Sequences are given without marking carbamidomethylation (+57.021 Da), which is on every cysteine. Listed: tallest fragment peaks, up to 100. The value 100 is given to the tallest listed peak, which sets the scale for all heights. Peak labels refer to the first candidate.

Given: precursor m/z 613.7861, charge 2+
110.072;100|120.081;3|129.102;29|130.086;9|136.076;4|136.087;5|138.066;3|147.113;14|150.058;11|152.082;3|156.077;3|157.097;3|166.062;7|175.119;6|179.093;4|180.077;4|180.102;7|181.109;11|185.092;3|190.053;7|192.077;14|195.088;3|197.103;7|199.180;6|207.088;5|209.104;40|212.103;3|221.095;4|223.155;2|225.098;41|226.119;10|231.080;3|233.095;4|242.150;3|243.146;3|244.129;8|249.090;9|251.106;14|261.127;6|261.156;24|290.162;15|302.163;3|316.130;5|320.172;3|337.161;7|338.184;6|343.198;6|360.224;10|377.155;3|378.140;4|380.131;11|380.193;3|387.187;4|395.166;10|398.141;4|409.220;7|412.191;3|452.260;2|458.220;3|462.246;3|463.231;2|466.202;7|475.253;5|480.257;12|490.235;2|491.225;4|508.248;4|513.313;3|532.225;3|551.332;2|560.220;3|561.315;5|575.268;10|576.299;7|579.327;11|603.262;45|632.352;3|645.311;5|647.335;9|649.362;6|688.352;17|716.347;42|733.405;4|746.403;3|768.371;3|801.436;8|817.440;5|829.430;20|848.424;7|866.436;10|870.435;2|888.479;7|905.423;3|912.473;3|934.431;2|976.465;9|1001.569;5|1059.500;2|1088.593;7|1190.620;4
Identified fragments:
* 150.06 = y1 +M
* 251.11 = y2 +T
* 398.14 = y3 +M[+15.9949]
* 209.10 = b2 +AH
* 337.16 = b3 +Q
* 466.20 = b4 +E
* 603.26 = b5 +H
* 716.35 = b6 +I
* 829.43 = b7 +I
* 976.47 = b8 +M[+15.9949]
* 233.10 = y2-H2O
* 380.13 = y3-H2O
* 912.47 = b8-CH4SO
* 1059.50 = b9-H2O
* 181.11 = a2
* 575.27 = a5
* 688.35 = a6
* 801.44 = a7
* 377.16 = int. HQE-H2O
* 380.19 = int. EHI
* 395.17 = int. HQE
* 508.25 = int. QEHI
* 532.23 = int. HQEH
* 110.07 = imm. H
Best hit: AHQEHIIM[+15.9949]TM [confident, 99%]
Chemical formula: C51H83N15O16S2 | Monoisotopic mass: 1225.5584 Da | Precursor mass error: -0.6 ppm | Intensity explained: 45% | Cleavages seen: 8 of 9 | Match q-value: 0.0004 | Measured neutral mass: 1225.558 Da | Cleavage: one end was not made by the enzyme

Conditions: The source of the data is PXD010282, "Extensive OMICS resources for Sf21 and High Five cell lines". The study's record names Spodoptera frugiperda and Trichoplusia ni. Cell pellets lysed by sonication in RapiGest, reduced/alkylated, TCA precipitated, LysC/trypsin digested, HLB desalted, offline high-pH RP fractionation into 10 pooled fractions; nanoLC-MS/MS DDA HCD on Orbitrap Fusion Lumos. Experimental condition: strain: Sf21; material: cells; extract: tryptic peptides, high pH reversed-phase prefractionated; method: MaxQuant Andromeda peak list, HCD FTMS. Enzyme used for proteolysis: trypsin. Peaks come from MaxQuant's processed lists, in which most multiply charged fragments are given as 1+.